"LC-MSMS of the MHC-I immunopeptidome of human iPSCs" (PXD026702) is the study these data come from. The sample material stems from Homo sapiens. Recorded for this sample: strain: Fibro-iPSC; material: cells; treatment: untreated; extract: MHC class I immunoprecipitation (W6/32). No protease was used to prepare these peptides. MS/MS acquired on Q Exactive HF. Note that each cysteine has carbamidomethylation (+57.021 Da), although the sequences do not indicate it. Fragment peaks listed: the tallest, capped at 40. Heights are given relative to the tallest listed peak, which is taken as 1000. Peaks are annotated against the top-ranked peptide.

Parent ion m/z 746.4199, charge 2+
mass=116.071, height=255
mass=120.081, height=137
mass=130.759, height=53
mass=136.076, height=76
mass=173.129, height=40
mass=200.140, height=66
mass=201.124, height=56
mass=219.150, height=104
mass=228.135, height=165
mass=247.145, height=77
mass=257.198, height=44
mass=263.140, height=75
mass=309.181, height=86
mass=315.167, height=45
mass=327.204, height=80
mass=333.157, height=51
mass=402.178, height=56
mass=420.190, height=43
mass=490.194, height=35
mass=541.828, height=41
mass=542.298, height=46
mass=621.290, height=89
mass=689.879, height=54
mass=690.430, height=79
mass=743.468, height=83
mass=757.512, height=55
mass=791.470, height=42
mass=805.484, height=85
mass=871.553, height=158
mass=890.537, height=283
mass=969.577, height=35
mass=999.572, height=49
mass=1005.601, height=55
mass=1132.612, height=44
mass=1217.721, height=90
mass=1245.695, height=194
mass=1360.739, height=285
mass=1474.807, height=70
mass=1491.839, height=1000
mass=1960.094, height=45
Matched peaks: y5 (621.290), y9 (1132.612), b2 +FV (247.145), b6 (757.512), b7 +N (871.553), b9²⁺ +PN (541.828), b11 +YD (1360.739), a2 (219.150), precursor (1491.839), internal PNYD (490.194), Imm-F (120.081), Imm-Y (136.076)
Shortlist:
1. FVILRKNPNYDL (0.99)
Backbone bonds with an ion: 6 of 11 | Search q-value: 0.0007 | Protein: 26S proteasome non-ATPase regulatory subunit 2 (PSMD2, Q13200) | Location: 897-908 | Neutral mass: 1490.825 Da | Residues whose order the peaks leave open: F1-V2, L4-K6, P8-N9, Y10-D11